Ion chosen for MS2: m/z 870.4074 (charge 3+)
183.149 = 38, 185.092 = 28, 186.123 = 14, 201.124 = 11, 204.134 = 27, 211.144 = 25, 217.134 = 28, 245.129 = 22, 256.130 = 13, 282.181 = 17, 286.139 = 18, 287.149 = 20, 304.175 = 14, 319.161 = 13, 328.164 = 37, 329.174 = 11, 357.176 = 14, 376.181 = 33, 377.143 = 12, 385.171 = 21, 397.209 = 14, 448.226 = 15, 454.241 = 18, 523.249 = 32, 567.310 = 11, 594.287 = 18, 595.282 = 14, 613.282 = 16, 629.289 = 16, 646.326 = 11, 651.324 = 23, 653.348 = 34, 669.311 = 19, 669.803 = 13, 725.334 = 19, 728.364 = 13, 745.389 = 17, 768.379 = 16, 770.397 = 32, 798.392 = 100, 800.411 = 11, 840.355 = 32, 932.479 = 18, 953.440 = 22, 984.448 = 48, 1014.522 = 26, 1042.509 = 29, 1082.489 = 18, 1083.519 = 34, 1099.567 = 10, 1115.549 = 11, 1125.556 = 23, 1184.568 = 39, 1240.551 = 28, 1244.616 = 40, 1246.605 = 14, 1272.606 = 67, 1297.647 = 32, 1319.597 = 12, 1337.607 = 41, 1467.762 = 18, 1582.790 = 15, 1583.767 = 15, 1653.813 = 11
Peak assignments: 204.134: y2 | 319.161: y3 | 376.181: y4 | 523.249: y5 | 594.287: y6 | 725.334: y7 | 840.355: y8 | 953.440: y9 | 1082.489: y10 | 1240.551: y12 | 1337.607: y13 | 669.311: y13^2 | 304.175: b2 | 651.324: b5 | 798.392: b6 | 448.226: b7^2 | 1042.509: b8 | 1272.606: b10 | 186.123: y2-18 | 1319.597: y13-18 | 287.149: b2-17 | 1125.556: b9-18 | 770.397: a6 | 1014.522: a8 | 1244.616: a10 | 185.092: internal PS | 217.134: internal FP-28 | 245.129: internal FP | 256.130: internal PSA | 377.143: internal FGN[Deamidated]G | 385.171: internal EPSA | 613.282: internal PSAEID
Sequence: FRPSYFPFTEPSAEIDMAFGN[Deamidated]GK (0.99)
Elemental formula: C121H169N27O36S
Theoretical neutral mass: 2608.1944 Da
Matched intensity: 58%
Backbone bonds with an ion: 16 of 22
Residues whose order the peaks leave open: F1-R2, P3-Y5, T9-E10, S12-A13, G22-K23

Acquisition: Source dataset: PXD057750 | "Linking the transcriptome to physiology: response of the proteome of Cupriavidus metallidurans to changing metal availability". Species of origin: Cupriavidus metallidurans CH34. Experimental condition: medium: Tris-buffered mineral salt medium with sodium gluconate. Cleaved with trypsin. MS/MS on Orbitrap Exploris 480, fragmentation by HCD.